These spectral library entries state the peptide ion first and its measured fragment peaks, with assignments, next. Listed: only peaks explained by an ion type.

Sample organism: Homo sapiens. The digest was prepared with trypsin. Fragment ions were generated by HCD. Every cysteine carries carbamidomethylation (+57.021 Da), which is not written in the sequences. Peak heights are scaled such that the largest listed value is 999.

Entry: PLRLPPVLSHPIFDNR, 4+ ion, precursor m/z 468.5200
110.07 999 imm H
112.09 47 imm R-NH3
120.08 786 imm F
158.09 44 y1-NH3
169.13 142 internal PV-CO
173.13 47 internal LS-CO
175.12 288 y1
183.15 423 a2
184.13 98 b3^2
195.11 38 internal PP
197.13 99 internal PV
201.12 36 internal LS
211.14 151 b2
225.10 154 internal SH
235.12 97 internal HP
240.67 156 b4^2
272.13 120 y2-NH3
289.16 681 y2
289.19 306 b5^2
310.21 41 internal PVL
320.17 77 internal LSH-H2O
337.72 101 b6^2
338.18 47 internal LSH
367.24 334 b3
383.28 38 internal LRL
452.33 136 a4
480.33 362 b4
551.26 253 y4
664.34 101 y5
761.39 699 y6
773.50 90 b7
955.60 37 b9-H2O
985.48 90 y8
Assignment confidence: very strong

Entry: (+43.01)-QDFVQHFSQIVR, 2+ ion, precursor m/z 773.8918
172.07 226 b1
175.12 282 y1
270.07 118 b2-NH3
274.19 61 y2
287.10 547 b2
406.17 212 a3
417.14 130 b3-NH3
434.17 420 b3
443.75 179 y7^2
498.77 116 y8-H2O^2
499.27 185 y8-NH3^2
515.33 66 y4
516.21 56 b4-NH3
533.24 162 b4
557.31 104 y9^2
602.36 401 y5
630.85 186 y10^2
688.36 226 y11^2
749.43 694 y6
765.38 340 p-NH3^2
798.36 86 b6
886.49 999 y7
996.54 58 y8-H2O
997.53 172 y8-NH3
1014.55 885 y8
1113.61 316 y9
1260.68 132 y10
1375.71 131 y11
Assignment confidence: very strong